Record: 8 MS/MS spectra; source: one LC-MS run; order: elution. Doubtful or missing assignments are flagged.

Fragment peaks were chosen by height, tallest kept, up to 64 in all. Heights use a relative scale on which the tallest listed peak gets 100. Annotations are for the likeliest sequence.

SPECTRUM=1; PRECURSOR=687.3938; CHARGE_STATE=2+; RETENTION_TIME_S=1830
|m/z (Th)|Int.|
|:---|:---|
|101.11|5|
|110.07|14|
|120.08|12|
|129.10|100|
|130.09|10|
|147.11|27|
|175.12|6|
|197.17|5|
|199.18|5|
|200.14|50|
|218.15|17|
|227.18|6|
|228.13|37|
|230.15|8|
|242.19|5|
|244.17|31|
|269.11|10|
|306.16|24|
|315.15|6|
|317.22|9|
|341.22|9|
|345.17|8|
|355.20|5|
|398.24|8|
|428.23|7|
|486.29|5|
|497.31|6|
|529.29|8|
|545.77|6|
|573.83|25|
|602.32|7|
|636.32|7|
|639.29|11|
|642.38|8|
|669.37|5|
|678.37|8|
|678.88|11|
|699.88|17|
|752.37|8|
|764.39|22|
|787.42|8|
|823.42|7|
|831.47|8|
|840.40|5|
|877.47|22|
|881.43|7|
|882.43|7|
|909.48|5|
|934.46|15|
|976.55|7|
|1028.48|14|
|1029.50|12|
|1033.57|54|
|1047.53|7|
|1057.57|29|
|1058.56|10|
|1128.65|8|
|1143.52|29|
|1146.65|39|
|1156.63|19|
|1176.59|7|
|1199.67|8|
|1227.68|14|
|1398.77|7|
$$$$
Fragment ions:
y_1: 147.11
y_2: 218.15
y_3: 317.22
y_8: 764.39
y_9: 877.47
y_10: 976.55
y_11: 1033.57
y_12: 1146.65
y_12++: 573.83
b_2: 228.13
b_3: 341.22
b_4: 398.24
b_5: 497.31
b_11: 1057.57
b_12: 1156.63
b_13: 1227.68
y_1-H2O: 129.10
y_1-NH3: 130.09
y_12-H2O: 1128.65
a_2: 200.14
a_13: 1199.67
parent-NH3++: 678.88
int(II-CO): 199.18
int(II): 227.18
immonium K: 101.11
Sequence: NIIGVIGAAPEVAK + a sodium ion in place of a proton (+21.982 Da) (site open) [fairly high]
Protein: F420-non-reducing hydrogenase subunit alpha (vhuA, Q6LWL5)
Location: 128-141

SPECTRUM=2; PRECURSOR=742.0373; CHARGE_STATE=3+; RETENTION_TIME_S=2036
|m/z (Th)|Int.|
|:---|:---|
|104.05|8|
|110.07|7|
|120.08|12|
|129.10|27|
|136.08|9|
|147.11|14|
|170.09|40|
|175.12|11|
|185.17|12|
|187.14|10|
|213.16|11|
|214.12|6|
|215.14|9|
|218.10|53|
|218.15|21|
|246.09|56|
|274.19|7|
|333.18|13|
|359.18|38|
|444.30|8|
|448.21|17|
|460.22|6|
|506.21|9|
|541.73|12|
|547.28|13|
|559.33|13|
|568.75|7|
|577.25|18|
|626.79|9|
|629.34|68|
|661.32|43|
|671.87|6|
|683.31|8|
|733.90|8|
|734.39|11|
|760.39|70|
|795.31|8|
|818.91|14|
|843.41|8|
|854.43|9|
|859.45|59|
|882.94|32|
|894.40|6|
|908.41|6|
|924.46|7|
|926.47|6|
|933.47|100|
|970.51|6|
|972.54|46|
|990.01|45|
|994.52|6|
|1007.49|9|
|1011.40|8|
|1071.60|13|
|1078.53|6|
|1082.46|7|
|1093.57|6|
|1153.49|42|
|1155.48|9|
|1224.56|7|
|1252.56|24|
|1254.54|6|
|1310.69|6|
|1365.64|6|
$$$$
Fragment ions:
y_1: 147.11
y_2: 218.15
y_3: 333.18
y_4: 448.21
y_5: 547.28
y_6: 661.32
y_7: 760.39
y_8: 859.45
y_9: 972.54
y_10: 1071.60
y_16++: 818.91
y_17++: 854.43
y_18++: 882.94
y_19++: 933.47
y_20++: 990.01
b_2: 246.09
b_3: 359.18
b_4: 460.22
b_11: 1082.46
b_12: 1153.49
b_13: 1252.56
b_14: 1365.64
y_1-H2O: 129.10
y_19-H2O++: 924.46
a_2: 218.10
int(VL-CO): 185.17
int(IT-CO): 187.14
int(VL): 213.16
int(VN): 214.12
int(IT): 215.14
immonium M: 104.05
Sequence: NMITGASQADAAVLVVNVDDAK with a sodium ion in place of a proton (+21.982 Da) (unlocalised) [fairly high]
Protein: Elongation factor 1-alpha (tuf, Q6LXI1)
Location: 101-122

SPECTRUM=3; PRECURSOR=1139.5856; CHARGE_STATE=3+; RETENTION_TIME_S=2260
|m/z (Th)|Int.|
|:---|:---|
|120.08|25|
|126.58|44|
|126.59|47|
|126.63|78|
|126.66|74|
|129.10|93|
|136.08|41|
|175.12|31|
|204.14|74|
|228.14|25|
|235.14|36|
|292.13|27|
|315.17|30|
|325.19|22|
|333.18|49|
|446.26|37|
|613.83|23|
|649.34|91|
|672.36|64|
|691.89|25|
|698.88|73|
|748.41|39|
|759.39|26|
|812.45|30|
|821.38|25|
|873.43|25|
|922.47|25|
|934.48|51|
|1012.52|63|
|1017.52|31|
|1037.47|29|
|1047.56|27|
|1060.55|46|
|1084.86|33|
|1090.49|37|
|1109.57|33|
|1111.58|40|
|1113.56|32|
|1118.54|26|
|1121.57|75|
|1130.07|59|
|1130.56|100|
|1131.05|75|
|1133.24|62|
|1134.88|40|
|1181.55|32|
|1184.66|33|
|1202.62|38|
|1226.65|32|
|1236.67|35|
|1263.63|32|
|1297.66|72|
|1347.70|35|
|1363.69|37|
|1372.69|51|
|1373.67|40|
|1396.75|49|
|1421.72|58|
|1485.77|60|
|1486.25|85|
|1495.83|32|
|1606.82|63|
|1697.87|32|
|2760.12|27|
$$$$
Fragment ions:
y_2: 204.14
y_3: 333.18
y_4: 446.26
y_6: 672.36
y_7: 759.39
y_22++: 1202.62
b_10: 1012.52
b_11: 1111.58
b_13: 1297.66
b_16: 1606.82
b_26++: 1372.69
b_28++: 1485.77
y_1-H2O: 129.10
y_3-H2O: 315.17
y_13-H2O: 1373.67
y_26-H2O++: 1421.72
b_26-H2O++: 1363.69
parent-H2O+++: 1133.24
int(GGI): 228.14
immonium Y: 136.08
Sequence: IGRDGGIEVDVGEPIVVYRETIMGTSPEIEGK selected as M+1 [very low]

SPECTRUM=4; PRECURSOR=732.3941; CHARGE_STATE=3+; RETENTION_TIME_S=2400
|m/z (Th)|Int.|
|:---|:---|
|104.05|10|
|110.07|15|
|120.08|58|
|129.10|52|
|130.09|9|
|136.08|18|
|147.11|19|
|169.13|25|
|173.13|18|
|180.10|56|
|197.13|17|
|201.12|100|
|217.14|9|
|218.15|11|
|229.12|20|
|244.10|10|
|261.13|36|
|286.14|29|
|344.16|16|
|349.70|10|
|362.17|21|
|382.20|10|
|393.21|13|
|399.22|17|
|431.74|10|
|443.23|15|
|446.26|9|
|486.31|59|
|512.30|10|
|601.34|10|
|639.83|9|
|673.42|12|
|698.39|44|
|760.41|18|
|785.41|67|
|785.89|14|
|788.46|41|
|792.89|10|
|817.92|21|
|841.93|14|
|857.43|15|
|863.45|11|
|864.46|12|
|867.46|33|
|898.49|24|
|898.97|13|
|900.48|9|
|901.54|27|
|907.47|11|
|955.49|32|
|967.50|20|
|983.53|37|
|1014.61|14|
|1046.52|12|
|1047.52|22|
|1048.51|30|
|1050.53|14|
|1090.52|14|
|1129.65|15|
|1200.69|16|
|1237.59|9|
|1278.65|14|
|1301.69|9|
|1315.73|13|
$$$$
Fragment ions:
y_1: 147.11
y_2: 218.15
y_4: 446.26
y_6: 673.42
y_7: 788.46
y_8: 901.54
y_9: 1014.61
y_10: 1129.65
y_11: 1200.69
y_12: 1315.73
y_14++: 760.41
y_15++: 817.92
y_16++: 867.46
y_18++: 967.50
b_2: 261.13
b_3: 362.17
y_1-H2O: 129.10
y_1-NH3: 130.09
y_2-NH3: 201.12
b_2-CH4SO: 197.13
b_3-H2O: 344.16
b_4-H2O: 443.23
immonium M: 104.05
immonium F: 120.08
Sequence: LM(ox)TVVDGFDADLIDVKDLAK selected as M+1 [fairly high]
Modified residues: oxidation on M2
Bond coverage: 15 of 19
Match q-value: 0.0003
Protein: Protein translation factor SUI1 homolog (MMP1406, Q6LXE5)
Location: 39-58

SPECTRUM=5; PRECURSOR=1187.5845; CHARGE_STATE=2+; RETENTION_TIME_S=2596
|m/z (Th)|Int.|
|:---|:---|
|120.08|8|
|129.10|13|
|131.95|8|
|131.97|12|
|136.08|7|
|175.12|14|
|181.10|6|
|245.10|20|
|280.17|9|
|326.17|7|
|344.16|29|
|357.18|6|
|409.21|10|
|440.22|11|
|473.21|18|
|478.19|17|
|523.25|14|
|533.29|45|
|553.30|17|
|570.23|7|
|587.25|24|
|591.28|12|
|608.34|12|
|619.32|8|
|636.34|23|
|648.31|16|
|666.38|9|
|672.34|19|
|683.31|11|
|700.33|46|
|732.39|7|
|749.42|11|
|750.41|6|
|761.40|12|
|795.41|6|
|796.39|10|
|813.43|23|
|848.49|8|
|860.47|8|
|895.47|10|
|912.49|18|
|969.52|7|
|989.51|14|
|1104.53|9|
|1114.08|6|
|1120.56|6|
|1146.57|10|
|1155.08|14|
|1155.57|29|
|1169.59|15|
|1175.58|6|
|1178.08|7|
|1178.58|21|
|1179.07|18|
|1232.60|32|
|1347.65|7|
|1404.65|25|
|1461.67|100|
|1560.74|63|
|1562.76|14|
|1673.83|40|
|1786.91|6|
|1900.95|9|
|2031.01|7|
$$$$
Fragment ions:
y_1: 175.12
y_4: 533.29
y_5: 648.31
y_6: 761.40
y_7: 860.47
y_8: 989.51
y_9: 1104.53
y_10: 1175.58
y_11: 1232.60
y_13: 1404.65
y_14: 1461.67
y_15: 1560.74
y_16: 1673.83
y_17: 1786.91
y_18: 1900.95
b_2: 245.10
b_3: 344.16
b_4: 473.21
b_5: 587.25
b_6: 700.33
b_7: 813.43
b_8: 912.49
b_9: 969.52
b_2-CH4SO: 181.10
b_3-CH4SO: 280.17
b_4-CH4SO: 409.21
b_5-CH4SO: 523.25
b_5-NH3: 570.23
b_6-CH4SO: 636.34
b_6-NH3: 683.31
b_7-CH4SO: 749.42
b_7-H2O: 795.41
b_7-NH3: 796.39
b_8-CH4SO: 848.49
b_8-NH3: 895.47
a_6: 672.34
parent-CH4SO++: 1155.08
parent-H2O++: 1178.08
parent-NH3++: 1178.58
int(PVE): 326.17
int(ENI): 357.18
int(PVEN): 440.22
int(PVENI): 553.30
int(PVENII): 666.38
parent-CH4SO++ iso1: 1155.57
Sequence: M(ox)PVENIIVGGDGADEVIDNIMR selected as M+1 [medium] / MP(ox)VENIIVGGDGADEVIDNIMR selected as M+1 [very low]
The fragments leave the site open.
Protein: Histidinol-phosphate aminotransferase (hisC, P61003)
Location: 85-106

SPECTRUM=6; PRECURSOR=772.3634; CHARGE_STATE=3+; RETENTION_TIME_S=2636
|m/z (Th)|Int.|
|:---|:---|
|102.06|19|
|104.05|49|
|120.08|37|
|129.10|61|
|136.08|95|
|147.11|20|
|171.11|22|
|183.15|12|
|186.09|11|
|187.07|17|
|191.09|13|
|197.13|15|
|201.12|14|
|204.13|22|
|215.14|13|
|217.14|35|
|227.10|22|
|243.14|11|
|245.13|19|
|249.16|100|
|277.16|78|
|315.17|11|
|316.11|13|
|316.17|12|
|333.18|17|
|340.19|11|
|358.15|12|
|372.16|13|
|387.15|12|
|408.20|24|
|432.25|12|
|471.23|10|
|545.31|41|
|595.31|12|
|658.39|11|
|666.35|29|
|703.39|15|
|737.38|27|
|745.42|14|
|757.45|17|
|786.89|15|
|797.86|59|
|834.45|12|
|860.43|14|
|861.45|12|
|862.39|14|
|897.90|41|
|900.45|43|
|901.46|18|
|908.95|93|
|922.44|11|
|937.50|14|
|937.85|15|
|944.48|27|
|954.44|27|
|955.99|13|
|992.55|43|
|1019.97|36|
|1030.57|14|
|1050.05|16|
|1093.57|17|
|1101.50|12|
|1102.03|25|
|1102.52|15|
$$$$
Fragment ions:
y_1: 147.11
y_2: 204.13
y_3: 333.18
y_4: 432.25
y_5: 595.31
y_6: 666.35
y_7: 737.38
y_8: 900.45
y_14++: 797.86
y_15++: 862.39
y_16++: 897.90
y_17++: 954.44
y_18++: 1019.97
y_19++: 1101.50
b_2: 277.16
b_3: 408.20
y_1-H2O: 129.10
y_3-H2O: 315.17
a_2: 249.16
int(EG): 187.07
int(MI-CO): 217.14
int(EP): 227.10
int(MI): 245.13
int(MIA): 316.17
int(EPM): 358.15
immonium E: 102.06
immonium M: 104.05
immonium Y: 136.08
Sequence: LYMIAEPMEESVYAAYVEGK with a sodium ion in place of a proton (+21.982 Da) (unlocalised) [fairly high]
Protein: Elongation factor 2 (fusA, Q6LXI2)
Location: 491-510

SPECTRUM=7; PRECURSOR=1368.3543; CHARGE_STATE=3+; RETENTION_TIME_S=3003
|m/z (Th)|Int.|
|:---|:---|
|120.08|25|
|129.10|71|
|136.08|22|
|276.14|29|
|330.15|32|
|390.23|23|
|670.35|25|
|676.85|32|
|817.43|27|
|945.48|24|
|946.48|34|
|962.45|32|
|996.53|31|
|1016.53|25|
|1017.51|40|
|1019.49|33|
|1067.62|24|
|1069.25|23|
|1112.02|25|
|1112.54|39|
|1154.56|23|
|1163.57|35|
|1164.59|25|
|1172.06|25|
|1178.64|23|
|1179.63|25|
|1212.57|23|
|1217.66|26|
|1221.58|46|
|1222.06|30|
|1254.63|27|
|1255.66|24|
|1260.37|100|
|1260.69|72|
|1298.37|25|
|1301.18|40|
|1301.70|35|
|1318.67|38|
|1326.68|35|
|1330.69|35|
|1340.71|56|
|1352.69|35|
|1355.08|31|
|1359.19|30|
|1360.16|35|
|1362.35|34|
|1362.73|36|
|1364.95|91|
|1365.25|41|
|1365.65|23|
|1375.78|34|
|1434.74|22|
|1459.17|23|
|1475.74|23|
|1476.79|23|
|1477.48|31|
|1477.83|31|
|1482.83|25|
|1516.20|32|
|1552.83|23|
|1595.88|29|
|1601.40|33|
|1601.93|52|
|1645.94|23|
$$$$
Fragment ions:
y_4: 390.23
y_12: 1255.66
y_13: 1352.69
y_13++: 676.85
y_22++: 1154.56
y_24++: 1254.63
y_25++: 1318.67
y_1-H2O: 129.10
y_20-NH3++: 1017.51
immonium F: 120.08
Sequence: M(ox)EKEQLDFDTVLKEAQELGIAETNPHQDISGLDTAAK selected as M+2 [low]

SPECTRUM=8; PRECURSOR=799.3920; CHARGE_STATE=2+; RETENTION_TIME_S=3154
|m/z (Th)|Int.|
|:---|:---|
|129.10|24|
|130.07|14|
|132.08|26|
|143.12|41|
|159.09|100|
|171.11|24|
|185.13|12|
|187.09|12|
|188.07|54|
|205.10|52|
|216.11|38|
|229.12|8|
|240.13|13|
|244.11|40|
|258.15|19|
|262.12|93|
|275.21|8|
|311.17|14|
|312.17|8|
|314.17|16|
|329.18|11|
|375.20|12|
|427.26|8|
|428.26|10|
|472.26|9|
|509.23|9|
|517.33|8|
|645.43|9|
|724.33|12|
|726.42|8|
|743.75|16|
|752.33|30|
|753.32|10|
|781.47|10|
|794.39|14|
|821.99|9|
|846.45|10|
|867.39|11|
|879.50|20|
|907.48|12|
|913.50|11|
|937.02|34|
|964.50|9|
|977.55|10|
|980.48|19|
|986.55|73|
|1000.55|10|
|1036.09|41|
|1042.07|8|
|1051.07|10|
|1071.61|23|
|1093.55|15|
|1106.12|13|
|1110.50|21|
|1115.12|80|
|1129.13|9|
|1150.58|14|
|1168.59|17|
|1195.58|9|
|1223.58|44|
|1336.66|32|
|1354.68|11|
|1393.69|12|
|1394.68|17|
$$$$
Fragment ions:
y_1: 205.10
y_2: 262.12
y_3: 375.20
y_7: 846.45
y_11: 1168.59
y_12: 1354.68
b_2: 244.11
b_7: 752.33
b_10: 1110.50
b_11: 1223.58
b_12: 1336.66
b_13: 1393.69
y_1-H2O: 187.09
a_2: 216.11
a_7: 724.33
a_11: 1195.58
int(PFNL): 472.26
immonium W: 159.09
b_13 iso1: 1394.68
Sequence: GWWGGAHPFNLLGW [high]
Modified residues: none
Bond coverage: 7 of 13
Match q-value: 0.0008
Protein: Glutamate synthase large subunit archaeal subunit 1 (MMP0080, Q6M138)
Location: 179-192
Peptide ends: one end was not made by the enzyme

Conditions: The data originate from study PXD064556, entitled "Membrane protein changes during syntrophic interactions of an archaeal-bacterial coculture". Species in the dataset: Nitratidesulfovibrio vulgaris str. Hildenborough and Methanococcus maripaludis S2. Sample details: treatment: monoculture; material: whole cells; medium: CCMA medium, anaerobic, 37 °C; time: stationary phase. Proteins were subjected to digestion with trypsin. Peptides were fragmented with HCD and the spectra were recorded on Orbitrap Exploris 480.